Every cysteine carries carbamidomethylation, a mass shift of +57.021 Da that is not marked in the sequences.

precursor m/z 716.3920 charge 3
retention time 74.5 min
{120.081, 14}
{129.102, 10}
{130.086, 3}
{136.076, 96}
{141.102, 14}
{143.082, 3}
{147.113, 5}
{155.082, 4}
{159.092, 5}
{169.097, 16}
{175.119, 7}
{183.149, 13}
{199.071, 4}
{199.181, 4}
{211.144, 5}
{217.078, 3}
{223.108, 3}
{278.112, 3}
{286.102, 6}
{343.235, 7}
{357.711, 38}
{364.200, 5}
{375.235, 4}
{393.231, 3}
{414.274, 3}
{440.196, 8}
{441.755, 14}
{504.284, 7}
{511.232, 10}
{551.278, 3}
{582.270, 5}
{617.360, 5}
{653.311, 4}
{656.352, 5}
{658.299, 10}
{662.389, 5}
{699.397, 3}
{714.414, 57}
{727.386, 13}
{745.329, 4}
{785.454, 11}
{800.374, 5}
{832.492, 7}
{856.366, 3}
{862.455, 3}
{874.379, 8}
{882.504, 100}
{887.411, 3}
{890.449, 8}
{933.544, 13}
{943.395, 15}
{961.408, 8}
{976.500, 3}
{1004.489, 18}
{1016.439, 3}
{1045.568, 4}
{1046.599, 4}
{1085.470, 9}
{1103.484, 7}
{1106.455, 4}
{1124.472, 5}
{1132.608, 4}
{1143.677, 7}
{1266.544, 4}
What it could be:
1) RTNIGNAYNPLTGIFTAPVK | 99%
Modifications: none; Calculated mass: 2146.1535 Da; Precursor mass error: +0.3 ppm; Bonds covered: 11 of 19; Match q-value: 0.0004; Precursor neutral mass: 2146.154 Da; Cleavage: one end was not made by the enzyme; Stretches of unproven order: R1-N6, G13-I14, F15-T16, P18-V19
Identified fragments: 136.076 -> immonium Y, 1004.489 -> b(9), 120.081 -> immonium F, 727.386 -> b(7), 933.544 -> y(9), 129.102 -> y(1)-18, 890.449 -> b(8), 343.235 -> y(3), 832.492 -> y(8), 1143.677 -> y(11), 147.113 -> y(1), 656.352 -> b(6), 662.389 -> y(6), 364.200 -> b(7)(2+), 551.278 -> b(10)(2+), 862.455 -> a(8), 130.086 -> y(1)-17, 976.500 -> a(9), 414.274 -> y(4)

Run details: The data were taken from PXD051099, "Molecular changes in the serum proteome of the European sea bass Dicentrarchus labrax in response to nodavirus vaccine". Source species: Dicentrarchus labrax. Conditions of this sample: material: blood serum. The protease here was trypsin. Source instrument: Orbitrap Exploris 480.